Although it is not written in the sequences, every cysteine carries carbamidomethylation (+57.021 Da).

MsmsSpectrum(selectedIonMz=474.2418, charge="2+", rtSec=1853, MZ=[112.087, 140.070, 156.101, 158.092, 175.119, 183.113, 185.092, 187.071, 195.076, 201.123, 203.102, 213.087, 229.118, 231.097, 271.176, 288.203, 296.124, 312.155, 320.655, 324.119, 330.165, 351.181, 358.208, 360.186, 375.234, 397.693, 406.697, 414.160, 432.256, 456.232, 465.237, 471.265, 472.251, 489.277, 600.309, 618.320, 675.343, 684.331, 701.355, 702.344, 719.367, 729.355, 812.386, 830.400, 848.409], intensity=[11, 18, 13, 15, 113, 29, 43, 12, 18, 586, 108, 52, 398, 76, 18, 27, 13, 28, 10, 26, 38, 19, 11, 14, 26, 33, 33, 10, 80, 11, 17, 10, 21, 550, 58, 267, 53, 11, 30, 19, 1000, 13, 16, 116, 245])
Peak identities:
719.367,y7
201.123,a2
489.277,y5
229.118,b2
618.320,y6
848.409,y8
830.400,y8-18
175.119,y1
203.102,int. ET-28
432.256,y4
231.097,int. ET
600.309,y6-18
213.087,int. ET-18
330.165,b3
701.355,y7-18
312.155,b3-18
288.203,y2
375.234,y3
472.251,y5-17
702.344,y7-17
351.181,y7-18(2+)
271.176,y2-17
465.237,parent-18(2+)
158.092,y1-17
360.186,y7(2+)
187.071,int. EG
358.208,y3-17
112.087,immonium R-17
471.265,y5-18
Candidates, best first:
1. VETEGGSIR (confidence 99%)
Chemical formula: C38H66N12O16
Calculated monoisotopic mass: 946.4720 Da
Error: -3.1 ppm
Explained intensity: 92%
Measured neutral mass: 946.469 Da
Residues whose order the peaks leave open: none

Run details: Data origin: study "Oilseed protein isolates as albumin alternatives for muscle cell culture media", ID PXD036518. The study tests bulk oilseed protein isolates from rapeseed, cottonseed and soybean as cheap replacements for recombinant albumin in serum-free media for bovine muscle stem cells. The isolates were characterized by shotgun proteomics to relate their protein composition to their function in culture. Sample details: organism: Glycine max; material: soybean protein isolate; extract: alkaline extraction, acid precipitation, soluble at pH 7.2, ultrafiltration 3 kDa. Digestion: trypsin. Acquired on Orbitrap Exploris 480 with HCD.